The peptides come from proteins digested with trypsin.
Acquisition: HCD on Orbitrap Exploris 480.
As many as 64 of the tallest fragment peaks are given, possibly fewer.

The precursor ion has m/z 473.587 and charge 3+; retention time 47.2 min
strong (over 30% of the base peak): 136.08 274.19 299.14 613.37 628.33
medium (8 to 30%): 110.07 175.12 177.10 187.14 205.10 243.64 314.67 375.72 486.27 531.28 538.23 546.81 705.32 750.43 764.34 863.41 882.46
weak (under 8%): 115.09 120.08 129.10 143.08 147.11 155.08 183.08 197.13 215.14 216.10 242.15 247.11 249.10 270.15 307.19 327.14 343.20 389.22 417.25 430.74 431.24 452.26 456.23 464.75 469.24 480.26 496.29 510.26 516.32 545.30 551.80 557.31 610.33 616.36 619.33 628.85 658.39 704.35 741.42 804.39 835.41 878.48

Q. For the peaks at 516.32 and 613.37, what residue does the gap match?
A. A gap of 97.05 fits proline (P), residue mass 97.05.

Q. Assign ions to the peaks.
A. 175.12 is y1 +R; 417.25 is y3 +IE; 516.32 is y4 +V; 613.37 is y5 +P; 307.19 is y5^2; 750.43 is y6 +H; 375.72 is y6^2; 878.48 is y7 +Q; 496.29 is y8^2 +L; 546.81 is y9^2 +T; 327.14 is b2 +YY; 430.74 is y7-18^2; 431.24 is y7-17^2; 619.33 is y10-18^2; 299.14 is a2; 187.14 is int. TL-28; 197.13 is int. PV; 215.14 is int. TL; 242.15 is int. LQ; 343.20 is int. TLQ; 480.26 is int. TLQH; 110.07 is imm. H; 136.08 is imm. Y

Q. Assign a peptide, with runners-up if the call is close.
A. YYTLQHPVIER, 99%

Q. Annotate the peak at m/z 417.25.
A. mz=417.25; ion=y3; description=the last 3 residues (IER), charge 1+

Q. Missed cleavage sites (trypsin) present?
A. None were missed.